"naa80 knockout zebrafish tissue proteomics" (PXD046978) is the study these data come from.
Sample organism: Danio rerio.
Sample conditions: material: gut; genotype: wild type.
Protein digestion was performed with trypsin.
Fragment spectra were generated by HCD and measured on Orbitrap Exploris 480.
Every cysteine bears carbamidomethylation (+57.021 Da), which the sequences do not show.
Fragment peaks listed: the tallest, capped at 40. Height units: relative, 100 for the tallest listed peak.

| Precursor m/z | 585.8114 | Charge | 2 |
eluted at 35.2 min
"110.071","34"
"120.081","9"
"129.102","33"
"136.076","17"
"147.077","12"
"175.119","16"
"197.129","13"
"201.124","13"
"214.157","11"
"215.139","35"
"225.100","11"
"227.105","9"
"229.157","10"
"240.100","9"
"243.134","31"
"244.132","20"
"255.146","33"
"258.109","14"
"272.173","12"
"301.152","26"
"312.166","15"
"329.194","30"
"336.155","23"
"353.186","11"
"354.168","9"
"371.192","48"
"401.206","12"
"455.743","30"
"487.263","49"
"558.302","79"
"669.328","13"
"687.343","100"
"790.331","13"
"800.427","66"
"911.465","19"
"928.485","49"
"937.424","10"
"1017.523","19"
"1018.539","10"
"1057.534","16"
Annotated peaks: 175.119 [y1] | 329.194 [y3] | 487.263 [y5] | 244.132 [y5++] | 558.302 [y6] | 687.343 [y7] | 800.427 [y8] | 928.485 [y9] | 1057.534 [y10] | 243.134 [b2] | 371.192 [b3] | 312.166 [y3-NH3] | 669.328 [y7-H2O] | 911.465 [y9-NH3] | 455.743 [y9-H2O++] | 353.186 [b3-H2O] | 354.168 [b3-NH3] | 215.139 [a2] | 240.100 [internal EQ-H2O] | 258.109 [internal EQ]
Best match: IEQLEAGTPGR, 0.99
Modified residues: none
Formula: C49H83N15O18
Precursor mass error: +3.6 ppm
Explained intensity: 67%
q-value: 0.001
Precursor neutral mass: 1169.608 Da